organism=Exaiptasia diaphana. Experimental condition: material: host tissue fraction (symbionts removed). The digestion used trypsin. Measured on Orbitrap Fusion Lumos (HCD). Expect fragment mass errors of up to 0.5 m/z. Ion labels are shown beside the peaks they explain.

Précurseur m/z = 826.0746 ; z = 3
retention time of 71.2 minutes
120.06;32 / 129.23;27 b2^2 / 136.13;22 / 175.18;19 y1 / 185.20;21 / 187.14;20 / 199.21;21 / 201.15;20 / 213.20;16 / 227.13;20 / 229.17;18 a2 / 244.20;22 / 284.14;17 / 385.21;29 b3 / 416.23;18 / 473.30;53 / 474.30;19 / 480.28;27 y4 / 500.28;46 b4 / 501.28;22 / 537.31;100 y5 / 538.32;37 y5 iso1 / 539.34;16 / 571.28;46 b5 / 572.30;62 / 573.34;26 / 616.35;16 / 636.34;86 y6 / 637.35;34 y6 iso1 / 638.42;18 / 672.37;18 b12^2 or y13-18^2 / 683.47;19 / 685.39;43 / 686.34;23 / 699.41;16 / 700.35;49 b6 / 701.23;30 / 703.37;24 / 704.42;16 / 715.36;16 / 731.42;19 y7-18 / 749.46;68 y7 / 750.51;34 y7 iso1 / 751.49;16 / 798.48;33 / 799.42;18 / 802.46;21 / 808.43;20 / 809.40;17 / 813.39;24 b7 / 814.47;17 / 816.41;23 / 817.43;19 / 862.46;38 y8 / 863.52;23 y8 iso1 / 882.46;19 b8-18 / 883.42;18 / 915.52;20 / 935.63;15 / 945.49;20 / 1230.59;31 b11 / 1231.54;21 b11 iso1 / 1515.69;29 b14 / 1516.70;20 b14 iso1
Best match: C(+39.99)LQDAEISKSDIGDVLLVGGM(+15.99)TR
Probability: 0.70
Close rivals: something unlisted (prob. 0.30)